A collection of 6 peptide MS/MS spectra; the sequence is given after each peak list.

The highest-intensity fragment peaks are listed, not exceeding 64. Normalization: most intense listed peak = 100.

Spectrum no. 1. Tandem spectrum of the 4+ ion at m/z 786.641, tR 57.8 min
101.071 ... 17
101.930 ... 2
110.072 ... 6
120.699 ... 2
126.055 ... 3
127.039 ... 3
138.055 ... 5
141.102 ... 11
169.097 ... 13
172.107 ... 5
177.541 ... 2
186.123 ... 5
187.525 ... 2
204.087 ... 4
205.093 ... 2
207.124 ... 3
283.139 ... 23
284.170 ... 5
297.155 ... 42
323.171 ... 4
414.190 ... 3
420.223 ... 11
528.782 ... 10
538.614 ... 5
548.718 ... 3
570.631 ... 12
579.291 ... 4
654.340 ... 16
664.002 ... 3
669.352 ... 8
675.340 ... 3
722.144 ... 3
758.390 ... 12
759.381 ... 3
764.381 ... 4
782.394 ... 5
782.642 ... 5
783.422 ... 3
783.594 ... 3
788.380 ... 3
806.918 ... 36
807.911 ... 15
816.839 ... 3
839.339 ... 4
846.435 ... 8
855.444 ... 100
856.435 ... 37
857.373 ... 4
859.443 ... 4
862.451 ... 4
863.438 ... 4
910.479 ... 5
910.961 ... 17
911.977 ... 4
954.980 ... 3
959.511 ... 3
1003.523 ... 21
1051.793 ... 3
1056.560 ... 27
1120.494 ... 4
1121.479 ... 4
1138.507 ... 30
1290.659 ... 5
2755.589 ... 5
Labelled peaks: 284.170 is y2 +HK, 862.451 is y7, 959.511 is y8 +P, 1056.560 is y9 +P, 528.782 is y9++, 1290.659 is y11 +PH, 758.390 is y13++ +PQ, 806.918 is y14++ +P, 855.444 is y15++ +P, 570.631 is y15+++, 954.980 is y17++ +AQ, 1003.523 is y18++ +P, 669.352 is y18+++, 1138.507 is b13, 910.961 is y16-NH3++, 839.339 is b10-NH3, 1120.494 is b13-H2O, 1121.479 is b13-NH3, 186.123 is a3, 141.102 is internal-PA-CO, 169.097 is internal-PA, 283.139 is internal-PGQ, 297.155 is internal-QPA, 323.171 is internal-QPP, 420.223 is internal-QPPP, 101.071 is immonium Q, 110.072 is immonium H
Rank 1: GVGEAAQGGEPGQPAQPPPQPHPPPPQQQHK
Confidence: good, 90%
Precursor neutral mass: 3142.535 Da

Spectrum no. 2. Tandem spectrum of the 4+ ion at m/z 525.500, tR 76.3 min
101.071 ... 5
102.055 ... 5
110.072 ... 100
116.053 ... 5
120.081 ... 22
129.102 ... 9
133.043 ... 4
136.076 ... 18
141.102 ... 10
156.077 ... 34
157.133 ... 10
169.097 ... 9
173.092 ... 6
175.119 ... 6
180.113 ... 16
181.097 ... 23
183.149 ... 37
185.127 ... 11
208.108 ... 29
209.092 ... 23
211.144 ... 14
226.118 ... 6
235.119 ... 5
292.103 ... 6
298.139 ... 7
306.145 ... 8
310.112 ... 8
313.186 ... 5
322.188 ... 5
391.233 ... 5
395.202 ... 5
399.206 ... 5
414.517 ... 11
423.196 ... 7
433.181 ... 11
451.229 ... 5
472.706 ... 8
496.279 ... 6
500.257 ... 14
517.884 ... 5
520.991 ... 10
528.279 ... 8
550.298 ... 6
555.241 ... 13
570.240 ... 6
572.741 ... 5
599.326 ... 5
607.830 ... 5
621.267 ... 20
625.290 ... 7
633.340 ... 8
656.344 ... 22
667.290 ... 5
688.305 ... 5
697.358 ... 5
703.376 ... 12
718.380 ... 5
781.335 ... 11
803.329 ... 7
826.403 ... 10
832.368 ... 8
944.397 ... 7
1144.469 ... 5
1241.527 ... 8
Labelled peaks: 156.077 is y1 +H, 433.181 is y4 +GGY, 570.240 is y5 +H, 667.290 is y6 +P, 781.335 is y8 +GG, 944.397 is y9 +Y, 472.706 is y9++, 1144.469 is y11 +AE, 572.741 is y11++, 1241.527 is y12 +P, 621.267 is y12++, 414.517 is y12+++, 832.368 is y16++, 555.241 is y16+++, 625.290 is y18+++ +PL, 226.118 is b2 +QP, 208.108 is b2-H2O, 209.092 is b2-NH3, 306.145 is b3-NH3, 703.376 is b7-H2O, 101.071 is a1, 520.991 is prec-H2O++++, 141.102 is internal-PA-CO, 169.097 is internal-PA, 183.149 is internal-PL-CO, 211.144 is internal-PL, 235.119 is internal-HP, 298.139 is internal-PAE, 310.112 is internal-GDH, 423.196 is internal-LGDH, 102.055 is immonium E, 110.072 is immonium H, 136.076 is immonium Y
Rank 1: QPPLLGDHPAEYGGPHGGYH
Confidence: firm, 99%
Precursor neutral mass: 2097.971 Da

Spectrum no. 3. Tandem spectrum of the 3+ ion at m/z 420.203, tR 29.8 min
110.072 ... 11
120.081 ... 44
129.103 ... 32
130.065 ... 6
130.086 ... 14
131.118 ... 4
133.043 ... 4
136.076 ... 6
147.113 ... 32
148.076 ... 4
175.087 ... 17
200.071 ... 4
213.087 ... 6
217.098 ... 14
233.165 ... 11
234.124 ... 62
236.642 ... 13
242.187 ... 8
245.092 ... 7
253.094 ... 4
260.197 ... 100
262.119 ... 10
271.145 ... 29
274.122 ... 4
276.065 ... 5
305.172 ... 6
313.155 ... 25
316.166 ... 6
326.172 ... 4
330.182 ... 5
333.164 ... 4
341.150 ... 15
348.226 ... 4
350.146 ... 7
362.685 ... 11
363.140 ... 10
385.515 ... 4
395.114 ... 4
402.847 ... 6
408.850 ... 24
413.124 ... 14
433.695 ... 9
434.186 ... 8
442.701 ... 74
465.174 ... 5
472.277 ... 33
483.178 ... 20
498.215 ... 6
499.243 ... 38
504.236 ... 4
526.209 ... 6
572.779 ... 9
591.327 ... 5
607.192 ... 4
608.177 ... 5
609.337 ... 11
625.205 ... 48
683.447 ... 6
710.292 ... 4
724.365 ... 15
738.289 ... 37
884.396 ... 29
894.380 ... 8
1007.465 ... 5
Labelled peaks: 147.113 is y1 +K, 260.197 is y2 +I, 472.277 is y4 +PD, 236.642 is y4++, 609.337 is y5 +H, 305.172 is y5++, 724.365 is y6 +D, 362.685 is y6++, 884.396 is y7 +C[+57.0215], 442.701 is y7++, 499.243 is y8++ +I, 333.164 is y8+++, 572.779 is y9++ +F, 262.119 is b2 +NF, 129.103 is y1-H2O, 130.086 is y1-NH3, 242.187 is y2-H2O, 591.327 is y5-H2O, 433.695 is y7-H2O++, 434.186 is y7-NH3++, 245.092 is b2-NH3, 234.124 is a2, 213.087 is internal-PD, 253.094 is internal-DH, 274.122 is internal-IC[+57.0215], 276.065 is internal-C[+57.0215]D, 326.172 is internal-PDI, 350.146 is internal-DHP, 413.124 is internal-C[+57.0215]DH, 465.174 is internal-DHPD, 526.209 is internal-IC[+57.0215]DH, 110.072 is immonium H, 120.081 is immonium F, 133.043 is immonium C(cam)
Rank 1: NFIC[+57.0215]DHPDIK
Confidence: firm, 99%
Precursor neutral mass: 1257.587 Da

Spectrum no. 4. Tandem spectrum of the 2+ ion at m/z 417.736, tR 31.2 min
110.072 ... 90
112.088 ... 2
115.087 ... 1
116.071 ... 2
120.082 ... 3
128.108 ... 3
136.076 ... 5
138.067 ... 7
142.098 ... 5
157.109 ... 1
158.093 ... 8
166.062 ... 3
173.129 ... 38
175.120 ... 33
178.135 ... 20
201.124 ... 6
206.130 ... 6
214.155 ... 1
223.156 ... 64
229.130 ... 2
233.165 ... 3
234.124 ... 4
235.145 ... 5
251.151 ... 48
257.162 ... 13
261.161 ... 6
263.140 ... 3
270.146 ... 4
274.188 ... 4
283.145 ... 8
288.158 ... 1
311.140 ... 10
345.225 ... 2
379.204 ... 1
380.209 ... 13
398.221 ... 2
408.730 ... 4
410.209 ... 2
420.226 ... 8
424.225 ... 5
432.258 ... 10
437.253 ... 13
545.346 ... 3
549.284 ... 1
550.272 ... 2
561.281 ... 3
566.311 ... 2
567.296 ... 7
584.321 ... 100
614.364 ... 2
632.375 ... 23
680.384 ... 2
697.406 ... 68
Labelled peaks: 175.120 is y1 +R, 274.188 is y2 +V, 437.253 is y3 +Y, 584.321 is y4 +F, 697.406 is y5 +L, 251.151 is b2 +HL, 398.221 is b3 +F, 561.281 is b4 +Y, 157.109 is y1-H2O, 158.093 is y1-NH3, 257.162 is y2-NH3, 420.226 is y3-NH3, 566.311 is y4-H2O, 567.296 is y4-NH3, 680.384 is y5-NH3, 380.209 is b3-H2O, 223.156 is a2, 408.730 is prec-H2O++, 233.165 is internal-LF-CO, 235.145 is internal-YV-CO, 261.161 is internal-LF, 263.140 is internal-YV, 283.145 is internal-FY-CO, 311.140 is internal-FY, 410.209 is internal-FYV, 424.225 is internal-LFY, 110.072 is immonium H, 112.088 is immonium R-NH3, 120.082 is immonium F, 136.076 is immonium Y
Rank 1: HLFYVR
Confidence: firm, 99%
Precursor neutral mass: 833.457 Da

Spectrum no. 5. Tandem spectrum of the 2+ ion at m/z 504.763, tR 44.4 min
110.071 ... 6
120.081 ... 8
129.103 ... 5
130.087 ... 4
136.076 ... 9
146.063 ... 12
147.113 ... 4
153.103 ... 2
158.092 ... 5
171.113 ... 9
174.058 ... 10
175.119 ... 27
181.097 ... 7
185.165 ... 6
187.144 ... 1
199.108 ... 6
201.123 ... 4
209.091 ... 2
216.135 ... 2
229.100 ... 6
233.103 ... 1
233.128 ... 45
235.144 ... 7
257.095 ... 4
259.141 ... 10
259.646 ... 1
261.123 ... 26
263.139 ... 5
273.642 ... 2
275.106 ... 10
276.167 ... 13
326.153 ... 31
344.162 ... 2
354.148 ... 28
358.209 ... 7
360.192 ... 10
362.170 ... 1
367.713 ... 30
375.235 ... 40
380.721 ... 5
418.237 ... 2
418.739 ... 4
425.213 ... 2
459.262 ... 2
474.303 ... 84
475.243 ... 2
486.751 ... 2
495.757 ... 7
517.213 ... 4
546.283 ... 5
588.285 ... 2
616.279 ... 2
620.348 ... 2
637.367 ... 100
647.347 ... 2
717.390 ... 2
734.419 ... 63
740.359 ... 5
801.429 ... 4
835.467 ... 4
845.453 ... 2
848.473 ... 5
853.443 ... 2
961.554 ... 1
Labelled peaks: 175.119 is y1 +R, 276.167 is y2 +T, 375.235 is y3 +V, 474.303 is y4 +V, 637.367 is y5 +Y, 734.419 is y6 +P, 367.713 is y6++, 835.467 is y7 +T, 418.237 is y7++, 174.058 is b1 +[+42.0106]-M, 275.106 is b2 +T, 158.092 is y1-NH3, 259.141 is y2-NH3, 358.209 is y3-NH3, 717.390 is y6-NH3, 257.095 is b2-H2O, 354.148 is b3-H2O, 517.213 is b4-H2O, 616.279 is b5-H2O, 146.063 is a1, 344.162 is a3, 495.757 is prec-H2O++, 171.113 is internal-TP-CO, 181.097 is internal-TP-H2O, 199.108 is internal-TP, 201.123 is internal-VT, 233.128 is internal-PY-CO, 235.144 is internal-YV-CO, 261.123 is internal-PY, 263.139 is internal-YV, 360.192 is internal-PYV, 362.170 is internal-TPY, 459.262 is internal-PYVV, 136.076 is immonium Y
Rank 1: [+42.0106]-MTPYVVTR
Confidence: firm, 99%
Precursor neutral mass: 1007.511 Da

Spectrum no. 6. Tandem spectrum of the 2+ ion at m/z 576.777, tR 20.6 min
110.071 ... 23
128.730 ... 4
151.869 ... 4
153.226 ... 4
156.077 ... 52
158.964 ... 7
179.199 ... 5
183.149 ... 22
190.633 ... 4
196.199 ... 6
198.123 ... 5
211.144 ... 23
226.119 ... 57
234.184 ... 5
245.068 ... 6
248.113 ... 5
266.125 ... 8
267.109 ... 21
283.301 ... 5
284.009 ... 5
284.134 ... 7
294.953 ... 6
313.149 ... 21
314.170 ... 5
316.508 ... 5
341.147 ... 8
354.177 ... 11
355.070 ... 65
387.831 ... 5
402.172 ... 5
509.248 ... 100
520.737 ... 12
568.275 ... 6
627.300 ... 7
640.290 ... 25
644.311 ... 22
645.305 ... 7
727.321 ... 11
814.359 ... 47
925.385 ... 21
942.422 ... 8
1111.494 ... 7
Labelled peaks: 156.077 is y1 +H, 284.134 is y2 +Q, 509.248 is y4 +PQ, 640.290 is y5 +M, 727.321 is y6 +S, 814.359 is y7 +S, 942.422 is y8 +Q, 211.144 is b2 +LP, 644.311 is b6, 266.125 is y2-H2O, 267.109 is y2-NH3, 925.385 is y8-NH3, 183.149 is a2, 198.123 is internal-PQ-CO, 226.119 is internal-PQ, 313.149 is internal-PQS, 354.177 is internal-PQQ, 110.071 is immonium H
Rank 1: LPQSSMPQQH
Confidence: firm, 99%
Precursor neutral mass: 1151.539 Da

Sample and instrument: The sample originates from Homo sapiens. Ions fragmented via HCD.